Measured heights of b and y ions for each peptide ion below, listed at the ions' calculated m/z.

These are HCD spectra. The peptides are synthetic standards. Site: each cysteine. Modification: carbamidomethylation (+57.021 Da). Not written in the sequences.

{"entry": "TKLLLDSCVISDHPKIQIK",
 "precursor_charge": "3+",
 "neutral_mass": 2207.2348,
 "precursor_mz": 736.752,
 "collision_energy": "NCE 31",
 "peaks": {"147.113": [344, "y1"], "230.150": [803, "b2"], "260.197": [182, "y2"], "343.234": [614, "b3"], "363.747": [82, "y6^2"], "388.255": [113, "y3"], "432.277": [151, "y7^2"], "456.318": [255, "b4"], "501.340": [118, "y4"], "533.306": [56, "y9^2"], "569.402": [74, "b5"], "589.848": [84, "y10^2"], "629.434": [64, "y5"], "684.429": [83, "b6"], "719.398": [168, "y12^2"], "726.487": [624, "y6"], "762.914": [389, "y13^2"], "790.411": [60, "b14^2"], "820.427": [795, "y14^2"], "863.546": [325, "y7"], "876.969": [853, "y15^2"], "933.511": [899, "y16^2"], "978.573": [94, "y8"], "990.053": [999, "y17^2"], "1030.560": [114, "b9"], "1031.572": [71, "b18^2"], "1065.605": [519, "y9"], "1178.689": [365, "y10"], "1524.820": [63, "y13"]}}

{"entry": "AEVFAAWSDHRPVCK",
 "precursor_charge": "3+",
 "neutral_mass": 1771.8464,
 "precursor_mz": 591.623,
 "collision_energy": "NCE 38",
 "peaks": {"147.113": [843, "y1"], "201.087": [999, "b2"], "300.155": [220, "b3"], "307.143": [304, "y2"], "398.716": [121, "y6^2"], "499.745": [155, "y8^2"], "503.265": [289, "y4"], "589.298": [110, "b6"], "592.785": [194, "y9^2"], "628.304": [387, "y10^2"], "659.366": [175, "y5"], "663.822": [313, "y11^2"], "737.356": [227, "y12^2"], "796.425": [726, "y6"], "998.484": [375, "y8"], "1184.563": [153, "y9"]}}

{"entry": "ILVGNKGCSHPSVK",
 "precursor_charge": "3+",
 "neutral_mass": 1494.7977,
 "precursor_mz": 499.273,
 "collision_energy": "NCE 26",
 "peaks": {"147.113": [19, "y1"], "227.175": [163, "b2"], "246.181": [4, "y2"], "284.166": [3, "y5^2"], "326.244": [5, "b3"], "333.213": [3, "y3"], "430.266": [67, "y4"], "436.208": [4, "y8^2"], "500.256": [24, "y9^2"], "533.777": [4, "b10^2"], "557.277": [23, "y10^2"], "567.325": [4, "y5"], "585.788": [237, "y11^2"], "635.322": [999, "y12^2"], "654.357": [9, "y6"], "675.353": [4, "b13^2"], "691.864": [258, "y13^2"], "814.388": [4, "y7"], "871.409": [41, "y8"], "999.504": [4, "y9"]}}

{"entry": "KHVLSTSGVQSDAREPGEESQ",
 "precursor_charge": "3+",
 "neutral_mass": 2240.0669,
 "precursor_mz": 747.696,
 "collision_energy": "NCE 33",
 "peaks": {"147.076": [999, "y1"], "234.108": [867, "y2"], "266.161": [269, "b2"], "363.151": [41, "y3"], "365.230": [294, "b3"], "377.216": [15, "b7^2"], "405.727": [61, "b8^2"], "455.261": [53, "b9^2"], "478.314": [172, "b4"], "519.291": [39, "b10^2"], "562.807": [17, "b11^2"], "565.346": [96, "b5"], "646.268": [233, "y6"], "666.393": [61, "b6"], "666.787": [17, "y12^2"], "733.889": [73, "b14^2"], "753.425": [67, "b7"], "798.410": [203, "b15^2"], "810.447": [256, "b8"], "875.448": [60, "b17^2"], "909.515": [188, "b9"], "939.969": [179, "b18^2"], "1002.449": [92, "y9"], "1004.490": [167, "b19^2"], "1037.574": [41, "b10"], "1048.006": [88, "b20^2"], "1117.476": [70, "y10"], "1204.508": [118, "y11"], "1239.633": [36, "b12"], "1332.566": [32, "y12"]}}

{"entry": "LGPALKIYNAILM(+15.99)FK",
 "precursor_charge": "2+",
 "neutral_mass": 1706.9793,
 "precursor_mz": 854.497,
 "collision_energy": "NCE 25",
 "peaks": {"147.113": [62, "y1"], "171.113": [31, "b2"], "268.166": [43, "b3"], "294.181": [350, "y2"], "339.203": [320, "b4"], "441.217": [342, "y3"], "452.287": [788, "b5"], "554.301": [384, "y4"], "580.382": [312, "b6"], "667.385": [63, "y5"], "685.399": [139, "y11^2"], "693.466": [549, "b7"], "707.910": [189, "b13^2"], "738.422": [67, "y6"], "769.444": [999, "y13^2"], "781.444": [82, "b14^2"], "797.955": [290, "y14^2"], "852.465": [294, "y7"], "856.529": [185, "b8"], "1015.528": [679, "y8"], "1041.609": [79, "b10"], "1128.612": [856, "y9"], "1154.693": [279, "b11"], "1256.707": [564, "y10"], "1267.777": [178, "b12"], "1369.791": [118, "y11"], "1414.813": [164, "b13"]}}

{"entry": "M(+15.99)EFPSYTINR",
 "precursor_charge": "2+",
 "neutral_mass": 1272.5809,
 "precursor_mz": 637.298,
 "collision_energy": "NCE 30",
 "peaks": {"175.119": [18, "y1"], "277.085": [301, "b2"], "289.162": [19, "y2"], "402.246": [21, "y3"], "424.154": [374, "b3"], "425.725": [99, "y7^2"], "499.259": [63, "y8^2"], "503.294": [54, "y4"], "521.206": [2, "b4"], "666.357": [41, "y5"], "753.389": [86, "y6"], "850.442": [999, "y7"], "997.510": [196, "y8"], "1126.553": [26, "y9"]}}

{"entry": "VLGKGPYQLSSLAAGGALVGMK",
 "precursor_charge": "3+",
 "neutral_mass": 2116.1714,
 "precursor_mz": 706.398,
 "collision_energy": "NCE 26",
 "peaks": {"147.113": [178, "y1"], "213.160": [248, "b2"], "335.175": [93, "y3"], "398.276": [131, "b4"], "422.240": [148, "b8^2"], "434.243": [80, "y4"], "478.782": [119, "b9^2"], "522.298": [110, "b10^2"], "618.364": [95, "y6"], "622.356": [87, "b12^2"], "657.874": [123, "b13^2"], "675.386": [264, "y7"], "693.393": [125, "b14^2"], "732.407": [999, "y8"], "803.444": [798, "y9"], "843.472": [137, "b8"], "874.482": [946, "y10"], "953.017": [468, "y20^2"], "956.556": [83, "b9"], "987.566": [111, "y11"], "1043.588": [74, "b10"], "1074.598": [94, "y12"], "1130.620": [121, "b11"], "1161.630": [106, "y13"], "1243.704": [83, "b12"]}}

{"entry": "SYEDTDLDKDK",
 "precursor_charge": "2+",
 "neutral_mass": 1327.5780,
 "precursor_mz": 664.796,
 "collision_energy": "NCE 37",
 "peaks": {"147.113": [182, "y1"], "251.103": [999, "b2"], "262.140": [569, "y2"], "367.190": [10, "y6^2"], "380.145": [92, "b3"], "390.235": [881, "y3"], "417.714": [69, "y7^2"], "475.227": [42, "y8^2"], "495.172": [55, "b4"], "505.262": [619, "y4"], "539.749": [62, "y9^2"], "596.220": [17, "b5"], "618.346": [631, "y5"], "621.280": [61, "y10^2"], "711.247": [23, "b6"], "733.373": [383, "y6"], "834.420": [576, "y7"], "949.447": [728, "y8"], "1078.490": [762, "y9"], "1182.480": [18, "b10"], "1241.553": [20, "y10"]}}

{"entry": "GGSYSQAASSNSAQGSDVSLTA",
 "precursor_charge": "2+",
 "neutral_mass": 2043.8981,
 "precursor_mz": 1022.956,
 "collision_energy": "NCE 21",
 "peaks": {"191.103": [603, "y2"], "304.187": [264, "y3"], "365.146": [76, "b4"], "391.219": [385, "y4"], "452.178": [92, "b5"], "490.287": [106, "y5"], "580.236": [327, "b6"], "651.273": [478, "b7"], "722.310": [999, "b8"], "749.368": [195, "y8"], "809.342": [452, "b9"], "877.426": [278, "y9"], "896.374": [225, "b10"], "948.463": [154, "y10"], "1010.417": [146, "b11"], "1035.495": [180, "y11"], "1097.449": [159, "b12"], "1149.538": [157, "y12"], "1168.487": [244, "b13"], "1236.570": [279, "y13"], "1296.545": [378, "b14"], "1323.602": [426, "y14"], "1353.567": [124, "b15"], "1394.639": [209, "y15"], "1440.599": [92, "b16"], "1465.677": [181, "y16"], "1555.625": [196, "b17"], "1593.735": [99, "y17"], "1654.694": [393, "b18"], "1741.726": [99, "b19"]}}

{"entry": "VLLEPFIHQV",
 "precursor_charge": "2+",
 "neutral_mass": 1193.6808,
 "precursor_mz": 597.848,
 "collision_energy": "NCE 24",
 "peaks": {"118.086": [11, "y1"], "213.160": [539, "b2"], "246.145": [15, "y2"], "326.244": [207, "b3"], "370.708": [190, "y6^2"], "383.204": [79, "y3"], "435.229": [22, "y7^2"], "455.286": [250, "b4"], "491.771": [63, "y8^2"], "496.288": [28, "y4"], "548.313": [95, "y9^2"], "643.356": [21, "y5"], "740.409": [999, "y6"], "812.492": [15, "b7"], "869.452": [245, "y7"], "982.536": [663, "y8"], "1095.620": [37, "y9"]}}

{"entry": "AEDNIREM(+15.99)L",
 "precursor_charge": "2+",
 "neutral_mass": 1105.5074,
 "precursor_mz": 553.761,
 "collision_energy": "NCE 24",
 "peaks": {"132.102": [53, "y1"], "201.087": [681, "b2"], "279.137": [88, "y2"], "316.114": [164, "b3"], "396.208": [4, "y6^2"], "408.180": [75, "y3"], "414.696": [42, "b7^2"], "430.157": [136, "b4"], "453.721": [88, "y7^2"], "488.214": [335, "b8^2"], "518.242": [110, "y8^2"], "543.241": [141, "b5"], "564.281": [619, "y4"], "677.365": [190, "y5"], "699.342": [123, "b6"], "791.408": [237, "y6"], "828.385": [106, "b7"], "906.435": [999, "y7"], "975.420": [60, "b8"], "1035.478": [25, "y8"]}}

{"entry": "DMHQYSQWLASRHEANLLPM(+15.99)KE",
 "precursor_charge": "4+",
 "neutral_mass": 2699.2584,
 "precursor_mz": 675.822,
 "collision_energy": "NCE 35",
 "peaks": {"148.060": [436, "y1"], "247.075": [22, "b2"], "260.625": [75, "y4^2"], "276.155": [460, "y2"], "338.131": [18, "b5^2"], "381.647": [43, "b6^2"], "384.134": [267, "b3"], "423.191": [105, "y3"], "445.677": [20, "b7^2"], "512.192": [288, "b4"], "520.244": [999, "y4"], "538.716": [39, "b8^2"], "590.599": [64, "b14^3"], "599.300": [46, "y10^2"], "614.278": [99, "b15^3"], "633.328": [112, "y5"], "652.292": [332, "b16^3"], "675.255": [120, "b5"], "676.011": [145, "y17^3"], "689.987": [78, "b17^3"], "720.867": [42, "y12^2"], "752.344": [33, "b12^2"], "756.385": [229, "y13^2"], "762.288": [92, "b6"], "812.927": [121, "y14^2"], "890.346": [176, "b7"], "905.967": [45, "y15^2"], "977.934": [115, "b16^2"], "1034.476": [36, "b17^2"], "1076.425": [63, "b8"]}}

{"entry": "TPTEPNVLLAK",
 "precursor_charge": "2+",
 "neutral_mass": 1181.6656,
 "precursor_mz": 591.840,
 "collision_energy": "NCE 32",
 "peaks": {"147.113": [116, "y1"], "199.108": [304, "b2"], "218.150": [169, "y2"], "300.155": [64, "b3"], "331.234": [110, "y3"], "377.745": [185, "y7^2"], "429.198": [153, "b4"], "444.318": [124, "y4"], "541.316": [520, "y10^2"], "543.386": [31, "y5"], "640.294": [31, "b6"], "657.429": [46, "y6"], "739.362": [92, "b7"], "754.482": [999, "y7"], "852.446": [53, "b8"], "883.525": [230, "y8"], "965.530": [20, "b9"], "984.572": [479, "y9"], "1081.625": [42, "y10"]}}